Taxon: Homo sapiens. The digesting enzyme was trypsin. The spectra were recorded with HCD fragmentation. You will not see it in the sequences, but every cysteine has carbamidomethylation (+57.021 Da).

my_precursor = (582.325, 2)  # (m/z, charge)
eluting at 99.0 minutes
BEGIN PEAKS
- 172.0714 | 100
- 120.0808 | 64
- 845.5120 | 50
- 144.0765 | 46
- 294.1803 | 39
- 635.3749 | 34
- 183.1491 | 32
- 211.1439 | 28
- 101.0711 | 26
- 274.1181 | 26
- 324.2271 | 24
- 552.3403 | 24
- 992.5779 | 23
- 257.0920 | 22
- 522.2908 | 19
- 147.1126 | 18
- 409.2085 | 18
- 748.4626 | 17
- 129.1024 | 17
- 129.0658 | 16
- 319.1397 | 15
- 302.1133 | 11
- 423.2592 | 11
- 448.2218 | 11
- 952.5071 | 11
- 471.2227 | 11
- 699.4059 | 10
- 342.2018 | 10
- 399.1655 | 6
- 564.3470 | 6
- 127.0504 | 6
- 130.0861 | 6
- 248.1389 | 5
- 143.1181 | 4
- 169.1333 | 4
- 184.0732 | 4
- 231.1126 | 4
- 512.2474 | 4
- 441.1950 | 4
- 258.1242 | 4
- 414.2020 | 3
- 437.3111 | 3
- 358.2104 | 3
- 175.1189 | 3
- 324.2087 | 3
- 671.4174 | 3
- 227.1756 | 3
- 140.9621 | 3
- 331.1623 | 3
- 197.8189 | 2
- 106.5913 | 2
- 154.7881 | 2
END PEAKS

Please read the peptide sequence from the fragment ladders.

The precursor ion at m/z 582.325 carries charge 2+, so its neutral mass is 1162.635 Da.

y series, C-terminal end first, starting from the mass of water plus a proton (19.018):
y1 147.1126: +128.0948 = K
y2 294.1803: +147.0677 = F
y3 409.2085: +115.0282 = D
y4 522.2908: +113.0823 = L/I
y5 635.3749: +113.0841 = L/I
y6 748.4626: +113.0877 = L/I
y7 845.5120: +97.0494 = P
y8 992.5779: +147.0659 = F
From: last y ion; to: whole peptide (MH+); difference: 171.06 = a gap that could be G + N

The b ions, taken from the N-terminus, build up from a proton (1.007):
b? 172.0714: +171.0641 = a gap that could be G + N
b? 319.1397: +147.0683 = F

These singly charged ions give only part of the sequence: <171.0641>FPLLLDFK. L = Leu or Ile.

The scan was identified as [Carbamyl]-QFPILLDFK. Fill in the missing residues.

The gap of 171.0641 is [Carbamyl]-Q, calculated 171.064.
Its calculated mass is 1162.639 Da, and the precursor gives 1162.635.

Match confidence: high
Ions assigned:
y(1): 147.1126
y(2): 294.1803
y(3): 409.2085
y(4): 522.2908
y(5): 635.3749
y(6): 748.4626
y(7): 845.5120
y(7)^2: 423.2592
y(8): 992.5779
b(1): 172.0714
b(2): 319.1397
y(1)-18: 129.1024
y(1)-17: 130.0861
b(2)-17: 302.1133
b(3)-17: 399.1655
b(4)-17: 512.2474
a(1): 144.0765
internal PI-28: 183.1491
internal PI: 211.1439
internal IL: 227.1756
internal PIL: 324.2271
internal LLD: 342.2018
internal FPI: 358.2104
internal PILL: 437.3111
internal PILLD: 552.3403
internal PILLDF: 699.4059
imm. Q: 101.0711
imm. F: 120.0808